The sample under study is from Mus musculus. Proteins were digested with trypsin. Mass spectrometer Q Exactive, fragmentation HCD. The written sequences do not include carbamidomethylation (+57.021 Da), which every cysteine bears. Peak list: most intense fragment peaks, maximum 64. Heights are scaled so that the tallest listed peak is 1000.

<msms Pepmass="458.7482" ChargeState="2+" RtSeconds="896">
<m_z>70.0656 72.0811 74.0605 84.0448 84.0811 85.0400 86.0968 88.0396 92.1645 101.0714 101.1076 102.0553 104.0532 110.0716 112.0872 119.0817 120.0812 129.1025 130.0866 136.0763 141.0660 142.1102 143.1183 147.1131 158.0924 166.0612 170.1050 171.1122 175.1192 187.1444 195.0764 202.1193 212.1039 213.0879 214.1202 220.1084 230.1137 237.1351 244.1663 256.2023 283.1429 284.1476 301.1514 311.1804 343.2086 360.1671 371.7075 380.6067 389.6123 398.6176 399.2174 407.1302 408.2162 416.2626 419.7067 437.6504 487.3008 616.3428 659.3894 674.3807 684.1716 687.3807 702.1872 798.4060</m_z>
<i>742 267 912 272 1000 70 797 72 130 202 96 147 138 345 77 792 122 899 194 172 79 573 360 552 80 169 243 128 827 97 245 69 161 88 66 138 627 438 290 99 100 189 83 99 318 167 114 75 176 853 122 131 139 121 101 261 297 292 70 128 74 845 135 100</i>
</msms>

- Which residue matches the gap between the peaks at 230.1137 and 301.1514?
  Gap 71.0377: alanine (A), residue mass 71.0371.

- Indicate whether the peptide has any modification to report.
  Modifications to report: none.

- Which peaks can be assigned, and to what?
  74.0605 (a1), 84.0448 (immonium E-H2O), 86.0968 (immonium L/I), 101.0714 (immonium Q), 102.0553 (immonium E), 112.0872 (immonium R-NH3), 158.0924 (y1-NH3), 175.1192 (y1), 202.1193 (a2), 212.1039 (b2-H2O), 213.0879 (b2-NH3), 230.1137 (b2), 283.1429 (b3-H2O), 301.1514 (b3), 399.2174 (y7-H2O++), 416.2626 (y3), 487.3008 (y4), 616.3428 (y5), 687.3807 (y6), 798.4060 (y7-NH3)

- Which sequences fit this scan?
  {"TQAEALQR": "99%"}

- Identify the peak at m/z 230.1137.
  m/z: 230.1137 | Ion: b2 | Description: the first 2 residues (TQ), charge 1+

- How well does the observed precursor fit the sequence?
  +4.9 ppm, based on a calculated m/z of 458.7460.

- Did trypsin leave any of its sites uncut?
  None were missed.

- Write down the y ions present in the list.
  y1, y3, y4, y5 and y6.